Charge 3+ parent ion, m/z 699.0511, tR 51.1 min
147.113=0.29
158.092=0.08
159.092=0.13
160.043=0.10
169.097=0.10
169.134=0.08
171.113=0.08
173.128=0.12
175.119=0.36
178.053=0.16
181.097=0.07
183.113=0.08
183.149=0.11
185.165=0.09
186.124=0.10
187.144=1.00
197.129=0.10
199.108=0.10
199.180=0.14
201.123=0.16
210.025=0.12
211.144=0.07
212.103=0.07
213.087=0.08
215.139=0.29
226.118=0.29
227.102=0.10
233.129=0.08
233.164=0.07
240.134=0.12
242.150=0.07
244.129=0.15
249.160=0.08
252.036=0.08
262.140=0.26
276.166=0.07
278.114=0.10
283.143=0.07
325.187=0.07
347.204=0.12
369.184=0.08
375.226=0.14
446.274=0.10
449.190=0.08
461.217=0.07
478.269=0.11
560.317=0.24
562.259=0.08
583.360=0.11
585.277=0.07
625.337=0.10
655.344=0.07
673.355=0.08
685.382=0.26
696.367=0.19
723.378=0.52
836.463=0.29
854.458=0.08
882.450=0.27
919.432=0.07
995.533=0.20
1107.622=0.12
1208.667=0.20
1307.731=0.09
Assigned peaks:
y1 175.119
y2 276.166
y3 347.204
y4 446.274
y5 560.317
y6 723.378
y7 836.463
y10 1107.622
y11 1208.667
y12 1307.731
b2 215.139
y1-NH3 158.092
b2-H2O 197.129
a2 187.144
Peptide call: TLGSSVDKVTGTLLYNVATR - 99%
Modifications: none
Elemental formula: C91H155N25O31
Precursor mass error: -0.3 ppm
Matched intensity: 38%
Backbone bonds with an ion: 11 of 19
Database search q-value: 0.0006
Order taken from the database: T1-L2, G3-K8, G11-L13

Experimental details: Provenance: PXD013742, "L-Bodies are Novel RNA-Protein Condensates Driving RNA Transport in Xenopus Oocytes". The sample originates from Xenopus laevis. Conditions of this sample: material: oocyte lysate, cross-linked, size-exclusion void-volume fractions; time: stage II oocyte. Cleavage enzyme: trypsin. The data come from Q Exactive.